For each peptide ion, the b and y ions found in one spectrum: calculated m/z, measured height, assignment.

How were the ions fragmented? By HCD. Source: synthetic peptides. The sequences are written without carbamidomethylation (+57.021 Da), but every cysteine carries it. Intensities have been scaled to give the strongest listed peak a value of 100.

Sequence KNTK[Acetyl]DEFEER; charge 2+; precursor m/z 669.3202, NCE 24
```text
175.119 (29) "y1"
243.145 (13) "b2"
304.162 (22) "y2"
344.193 (3) "b3"
433.204 (5) "y3"
514.298 (5) "b4"
548.251 (3) "y8²⁺"
580.273 (14) "y4"
605.273 (23) "y9²⁺"
629.325 (28) "b5"
709.315 (33) "y5"
758.368 (10) "b6"
824.342 (35) "y6"
994.448 (22) "y7"
1034.479 (11) "b8"
1095.495 (59) "y8"
1163.521 (15) "b9"
1209.538 (100) "y9"
```

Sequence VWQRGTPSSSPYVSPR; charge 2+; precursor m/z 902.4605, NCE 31
```text
175.119 (12) "y1"
272.172 (39) "y2"
286.155 (16) "b2"
359.204 (41) "y3"
570.315 (30) "b4"
627.336 (12) "b5"
718.388 (17) "y6"
728.384 (32) "b6"
759.887 (14) "y14²⁺"
1076.537 (100) "y10"
1086.533 (15) "b10"
1234.606 (75) "y12"
1346.649 (11) "b12"
1532.749 (11) "b14"
```

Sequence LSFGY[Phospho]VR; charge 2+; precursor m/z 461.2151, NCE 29
```text
175.119 (9) "y1"
201.123 (18) "b2"
274.187 (3) "y2"
361.157 (22) "y5²⁺"
517.217 (8) "y3"
574.238 (68) "y4"
721.307 (100) "y5"
808.339 (77) "y6"
```

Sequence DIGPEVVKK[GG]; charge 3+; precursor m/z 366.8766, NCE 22
```text
229.118 (29) "b2"
244.663 (2) "y3²⁺"
261.156 (4) "y1"
286.140 (4) "b3"
383.193 (19) "b4"
389.251 (35) "y2"
407.245 (81) "y6²⁺"
435.756 (100) "y7²⁺"
488.319 (67) "y3"
512.235 (6) "b5"
587.388 (47) "y4"
611.304 (6) "b6"
716.430 (43) "y5"
```

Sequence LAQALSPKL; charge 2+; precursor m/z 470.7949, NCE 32
```text
132.102 (30) "y1"
185.128 (38) "b2"
260.197 (21) "y2"
313.187 (43) "b3"
357.250 (100) "y3"
384.224 (10) "b4"
444.282 (55) "y4"
557.366 (21) "y5"
628.403 (48) "y6"
756.461 (38) "y7"
827.499 (46) "y8"
```